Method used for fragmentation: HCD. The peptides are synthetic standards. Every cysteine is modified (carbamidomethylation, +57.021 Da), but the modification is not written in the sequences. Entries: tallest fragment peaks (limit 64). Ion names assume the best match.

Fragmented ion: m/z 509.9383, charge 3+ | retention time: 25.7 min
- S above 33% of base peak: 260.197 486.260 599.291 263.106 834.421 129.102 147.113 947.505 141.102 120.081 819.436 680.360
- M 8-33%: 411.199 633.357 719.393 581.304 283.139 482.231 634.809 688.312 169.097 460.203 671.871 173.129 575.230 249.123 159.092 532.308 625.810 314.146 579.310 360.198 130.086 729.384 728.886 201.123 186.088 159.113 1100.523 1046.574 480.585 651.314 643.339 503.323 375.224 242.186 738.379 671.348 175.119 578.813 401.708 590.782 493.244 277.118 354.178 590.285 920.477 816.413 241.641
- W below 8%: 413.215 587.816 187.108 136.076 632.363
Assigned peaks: y1-H2O at 129.102 | y1-NH3 at 130.086 | a2 at 141.102 | y1 at 147.113 | b2 at 169.097 | int GQ at 186.088 | y2-H2O at 242.186 | y2 at 260.197 | int PGQ at 283.139 | int GQQ at 314.146 | b4 at 354.178 | y6^2+ at 360.198 | y3 at 375.224 | int PGQQ at 411.199 | int GQQV at 413.215 | int DSEK at 460.203 | b5 at 482.231 | y13^3+ at 486.260 | y4 at 503.323 | y10-H2O^2+ at 578.813 | y10-NH3^2+ at 579.310 | b6 at 581.304 | y10^2+ at 587.816 | b12-H2O^2+ at 625.810 | y5 at 632.363 | b12^2+ at 634.809 | y11-NH3^2+ at 643.339 | y12-H2O^2+ at 671.348 | y12^2+ at 680.360 | y6 at 719.393 | y13^2+ at 728.886 | y13^2+ 13C at 729.384 | y7-H2O at 816.413 | y7 at 834.421 | y8 at 947.505 | y9 at 1046.574
Candidate: APGQQVLDSEKDLK
Certainty: near certain
Also possible: none close
Modifications: none
Elemental formula: C65H110N18O24
Monoisotopic mass: 1526.7940 Da
Precursor error: -0.6 ppm
Matched intensity: 62%
Neutral mass: 1526.793 Da
Residues the ladder does not order: G3-Q4